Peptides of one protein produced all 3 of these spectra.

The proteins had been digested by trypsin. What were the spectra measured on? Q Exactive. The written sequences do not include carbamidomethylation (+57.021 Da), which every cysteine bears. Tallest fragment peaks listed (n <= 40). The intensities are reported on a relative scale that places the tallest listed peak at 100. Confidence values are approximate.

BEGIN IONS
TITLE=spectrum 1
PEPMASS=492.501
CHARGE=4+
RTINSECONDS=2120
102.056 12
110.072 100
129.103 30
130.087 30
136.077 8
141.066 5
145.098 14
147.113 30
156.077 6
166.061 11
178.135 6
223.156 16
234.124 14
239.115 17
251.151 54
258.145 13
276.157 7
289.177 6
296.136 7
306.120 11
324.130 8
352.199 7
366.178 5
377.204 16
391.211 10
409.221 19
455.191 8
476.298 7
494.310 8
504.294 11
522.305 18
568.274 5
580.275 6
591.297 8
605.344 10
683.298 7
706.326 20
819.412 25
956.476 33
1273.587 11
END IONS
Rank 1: LHTGLTADTTHLDVDTEK
Match probability: 99%
Peaks accounted for: 102.056 -> imm E, 110.072 -> imm H, 129.103 -> y1-H2O, 130.087 -> y1-NH3, 147.113 -> y1, 223.156 -> a2, 239.115 -> internal-HT, 251.151 -> b2, 258.145 -> y2-H2O, 276.157 -> y2, 296.136 -> internal-HTG, 352.199 -> b3, 366.178 -> internal-HLD, 377.204 -> y3, 391.211 -> b4-H2O, 409.221 -> b4, 455.191 -> internal-DTTH, 494.310 -> a5, 504.294 -> b5-H2O, 522.305 -> b5, 591.297 -> y5, 605.344 -> b6-H2O, 706.326 -> y6, 819.412 -> y7, 956.476 -> y8, 1273.587 -> y11

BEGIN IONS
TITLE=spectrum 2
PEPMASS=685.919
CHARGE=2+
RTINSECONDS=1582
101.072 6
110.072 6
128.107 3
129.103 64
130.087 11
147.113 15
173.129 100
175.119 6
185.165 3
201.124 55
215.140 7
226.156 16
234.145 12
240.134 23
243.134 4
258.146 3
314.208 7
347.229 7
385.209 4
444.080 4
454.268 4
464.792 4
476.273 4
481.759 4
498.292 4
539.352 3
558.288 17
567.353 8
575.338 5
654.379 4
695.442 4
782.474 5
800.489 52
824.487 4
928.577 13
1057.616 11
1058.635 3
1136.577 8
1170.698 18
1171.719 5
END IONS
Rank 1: TVIEKPKVELSK
Match probability: 99%
Peaks accounted for: 129.103 -> y1-H2O, 130.087 -> y1-NH3, 147.113 -> y1, 173.129 -> a2, 201.124 -> b2, 215.140 -> internal-IE-CO, 226.156 -> internal-KP, 234.145 -> y2, 240.134 -> internal-EK-H2O, 243.134 -> internal-IE, 258.146 -> internal-EK, 314.208 -> b3, 347.229 -> y3, 454.268 -> internal-PKVE, 464.792 -> y8²⁺, 476.273 -> y4, 567.353 -> internal-PKVEL, 575.338 -> y5, 654.379 -> internal-PKVELS, 782.474 -> y7-H2O, 800.489 -> y7, 928.577 -> y8, 1057.616 -> y9, 1170.698 -> y10

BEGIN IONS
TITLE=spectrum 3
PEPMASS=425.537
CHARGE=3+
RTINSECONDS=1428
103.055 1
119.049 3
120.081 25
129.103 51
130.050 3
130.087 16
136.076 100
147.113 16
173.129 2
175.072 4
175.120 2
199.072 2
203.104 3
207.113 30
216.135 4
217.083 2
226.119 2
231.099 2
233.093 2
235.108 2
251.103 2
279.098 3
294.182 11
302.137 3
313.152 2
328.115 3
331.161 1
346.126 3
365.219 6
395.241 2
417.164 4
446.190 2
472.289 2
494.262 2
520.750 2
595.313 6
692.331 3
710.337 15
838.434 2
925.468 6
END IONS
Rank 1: AYDSKDTEAFK
Match probability: 99%
Peaks accounted for: 120.081 -> imm F, 129.103 -> y1-H2O, 130.087 -> y1-NH3, 136.076 -> imm Y, 147.113 -> y1, 199.072 -> internal-DT-H2O, 203.104 -> internal-TE-CO, 207.113 -> a2, 216.135 -> internal-SK, 217.083 -> internal-DT, 231.099 -> internal-TE, 235.108 -> b2, 251.103 -> internal-YD-CO, 279.098 -> internal-YD, 294.182 -> y2, 302.137 -> internal-TEA, 313.152 -> internal-DSK-H2O, 328.115 -> internal-DTE-H2O, 331.161 -> internal-DSK, 346.126 -> internal-DTE, 365.219 -> y3, 417.164 -> internal-DTEA, 446.190 -> internal-DSKD, 494.262 -> y4, 520.750 -> y9²⁺, 595.313 -> y5, 692.331 -> y6-H2O, 710.337 -> y6, 838.434 -> y7, 925.468 -> y8

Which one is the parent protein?
Electron transfer flavoprotein subunit alpha (HMPREF9195_00090, A0AA87NNY1, Treponema medium).

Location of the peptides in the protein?
AYDSKDTEAFK (2-12), LHTGLTADTTHLDVDTEK (123-140), TVIEKPKVELSK (209-220).

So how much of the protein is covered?
That is 41 of 367 residues, so 11%.